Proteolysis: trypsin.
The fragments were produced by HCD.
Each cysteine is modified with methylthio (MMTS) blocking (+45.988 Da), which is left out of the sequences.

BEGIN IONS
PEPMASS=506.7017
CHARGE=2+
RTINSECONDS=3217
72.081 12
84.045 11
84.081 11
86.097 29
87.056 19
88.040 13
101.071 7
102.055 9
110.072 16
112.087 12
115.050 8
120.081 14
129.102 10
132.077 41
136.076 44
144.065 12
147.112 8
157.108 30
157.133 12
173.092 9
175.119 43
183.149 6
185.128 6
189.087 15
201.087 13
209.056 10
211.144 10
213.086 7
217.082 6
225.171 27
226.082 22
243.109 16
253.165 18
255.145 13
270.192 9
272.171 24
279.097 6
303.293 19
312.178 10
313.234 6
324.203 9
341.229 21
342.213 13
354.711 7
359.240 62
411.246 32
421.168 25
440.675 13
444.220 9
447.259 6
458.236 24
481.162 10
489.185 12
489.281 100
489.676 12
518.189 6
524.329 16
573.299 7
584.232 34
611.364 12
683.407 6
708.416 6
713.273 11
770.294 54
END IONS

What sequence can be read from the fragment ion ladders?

The precursor ion (m/z 506.7017, charge 2+) has a neutral mass of 1011.389 Da.

Series: y; read from: C-terminus; start: water plus a proton (19.018):
y1 175.119: +156.101 = R
y2 272.171: +97.052 = P
y3 421.168: +148.997 = C(+45.99)
y4 584.232: +163.064 = Y
y5 713.273: +129.041 = E
y6 770.294: +57.021 = G
Gap between the last y ion and the whole peptide (MH+): 242.10 = a gap (could be N + Q, in either order)

What the steps support is [gap 242.10]GEYCPR; they leave the rest open.

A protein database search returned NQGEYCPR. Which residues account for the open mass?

NQ accounts for the 242.10 gap (calc. 242.102).
Peptide mass: 1011.390 Da (calculated).

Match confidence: very strong
Assignments:
  770.294 y6
  136.076 imm. Y
  175.119 y1
  584.232 y4
  157.108 y1-18
  421.168 y3
  272.171 y2
  226.082 b2-17
  87.056 a1
  243.109 b2
  255.145 y2-17
  440.675 y7-18^2
  112.087 imm. R-17
  713.273 y5
  84.045 imm. E-18
  102.055 imm. E
  101.071 imm. Q
Another precursor seems to contribute: QEYDESGPSIVHR, 3+, precursor 506.24. Ions: y2 312.178, y3 411.246, y4 524.329, y5 611.364, y6 708.416